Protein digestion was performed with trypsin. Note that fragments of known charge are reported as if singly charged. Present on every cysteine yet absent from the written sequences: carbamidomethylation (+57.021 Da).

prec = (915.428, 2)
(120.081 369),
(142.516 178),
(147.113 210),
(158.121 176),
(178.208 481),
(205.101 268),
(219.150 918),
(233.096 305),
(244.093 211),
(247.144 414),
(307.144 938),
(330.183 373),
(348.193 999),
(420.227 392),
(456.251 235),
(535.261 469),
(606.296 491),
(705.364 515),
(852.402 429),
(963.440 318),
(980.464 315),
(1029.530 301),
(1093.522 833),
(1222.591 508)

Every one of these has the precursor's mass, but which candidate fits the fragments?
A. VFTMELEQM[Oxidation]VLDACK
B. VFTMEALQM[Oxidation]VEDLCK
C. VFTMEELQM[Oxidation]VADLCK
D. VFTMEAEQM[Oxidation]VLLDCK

Final answer: C, VFTMEELQM[Oxidation]VADLCK.

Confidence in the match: near certain
Annotation: y1 (147.113); y2 (307.144); y3 (420.227); y4 (535.261); y5 (606.296); y6 (705.364); y7 (852.402); y8 (980.464); y9 (1093.522); y10 (1222.591); b2 (247.144); b3 (348.193); y8-NH3 (963.440); b3-H2O (330.183); a2 (219.150); internal-TM-CO (205.101); internal-TM (233.096); immonium F (120.081)